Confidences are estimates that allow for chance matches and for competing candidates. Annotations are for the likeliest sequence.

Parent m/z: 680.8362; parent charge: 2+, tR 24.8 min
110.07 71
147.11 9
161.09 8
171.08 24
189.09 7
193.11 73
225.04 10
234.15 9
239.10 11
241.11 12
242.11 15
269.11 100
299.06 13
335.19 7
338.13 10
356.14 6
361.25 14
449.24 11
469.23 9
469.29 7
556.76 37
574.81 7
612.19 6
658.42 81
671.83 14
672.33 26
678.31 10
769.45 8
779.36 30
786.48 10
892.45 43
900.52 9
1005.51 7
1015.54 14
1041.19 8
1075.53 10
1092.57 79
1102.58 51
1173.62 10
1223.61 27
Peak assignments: y1+ (147.11); y2+ (234.15); y3+ (335.19); y4+ (449.24); y6+ (678.31); y7+ (779.36); y8+ (892.45); y9+ (1005.51); y10+ (1092.57); y11+ (1223.61); b2+ (269.11); b3+ (356.14); b4+ (469.23); y10-NH3+ (1075.53); b3-H2O+ (338.13); a2+ (241.11); precursor-H2O++ (671.83); precursor-NH3++ (672.33); int(TS-CO) (161.09); int(TS-H2O) (171.08); int(TS) (189.09); H immonium (110.07)
Likeliest peptide: HMSILTNN(+0.98)NTSK [0.55]; else HMSILTN(+0.98)NNTSK [0.35]; else HMSILTNNN(+0.98)TSK [0.10]
Protein match: Putative methyltransferase NSUN7 (NSUN7, Q8NE18)
Location: 309-320
Species: Homo sapiens

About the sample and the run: The sample material stems from Homo sapiens. Fragmented using HCD.